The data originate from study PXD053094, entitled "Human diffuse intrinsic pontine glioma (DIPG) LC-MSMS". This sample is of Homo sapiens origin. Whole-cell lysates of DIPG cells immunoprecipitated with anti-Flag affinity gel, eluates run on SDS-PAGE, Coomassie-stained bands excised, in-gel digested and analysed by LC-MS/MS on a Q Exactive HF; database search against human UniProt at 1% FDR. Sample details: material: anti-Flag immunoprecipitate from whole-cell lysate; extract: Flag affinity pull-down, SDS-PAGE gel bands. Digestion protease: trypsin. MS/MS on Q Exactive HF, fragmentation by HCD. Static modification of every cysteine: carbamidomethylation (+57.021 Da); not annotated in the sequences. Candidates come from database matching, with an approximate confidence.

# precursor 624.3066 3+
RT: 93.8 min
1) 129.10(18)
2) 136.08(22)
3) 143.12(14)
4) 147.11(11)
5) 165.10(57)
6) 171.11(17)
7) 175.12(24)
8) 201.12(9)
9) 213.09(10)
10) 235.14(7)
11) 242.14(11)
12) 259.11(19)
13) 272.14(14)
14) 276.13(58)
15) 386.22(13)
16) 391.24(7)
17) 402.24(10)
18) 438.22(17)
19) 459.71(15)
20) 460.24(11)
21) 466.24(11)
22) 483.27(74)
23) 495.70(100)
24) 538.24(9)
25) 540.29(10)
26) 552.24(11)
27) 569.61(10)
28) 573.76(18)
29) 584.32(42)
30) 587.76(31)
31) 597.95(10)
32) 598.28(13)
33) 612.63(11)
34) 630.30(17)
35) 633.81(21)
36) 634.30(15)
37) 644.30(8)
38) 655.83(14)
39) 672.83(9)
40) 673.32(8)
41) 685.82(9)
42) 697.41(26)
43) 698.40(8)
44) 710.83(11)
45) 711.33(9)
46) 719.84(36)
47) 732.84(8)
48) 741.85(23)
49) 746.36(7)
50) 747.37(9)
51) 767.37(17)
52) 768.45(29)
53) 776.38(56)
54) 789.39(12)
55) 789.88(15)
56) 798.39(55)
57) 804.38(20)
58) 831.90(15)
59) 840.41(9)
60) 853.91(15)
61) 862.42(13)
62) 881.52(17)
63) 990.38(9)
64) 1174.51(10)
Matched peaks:
- 175.12: y1
- 386.22: y3
- 483.27: y4
- 242.14: y4^2
- 584.32: y5
- 697.41: y6
- 768.45: y7
- 881.52: y8
- 655.83: y11^2
- 741.85: y13^2
- 798.39: y14^2
- 862.42: y15^2
- 276.13: b2
- 990.38: b8
- 1174.51: b10
- 272.14: y2-NH3
- 466.24: y4-NH3
- 732.84: y13-H2O^2
- 789.39: y14-H2O^2
- 789.88: y14-NH3^2
- 853.91: y15-NH3^2
- 259.11: b2-NH3
- 143.12: int(IG-CO)
- 171.11: int(IG)
- 136.08: Y immonium
Peptide call: FQIGDYLDIAITPPNR with a calcium ion in place of two protons (+37.947 Da); the site is not settled (90%)
Taxon: Homo sapiens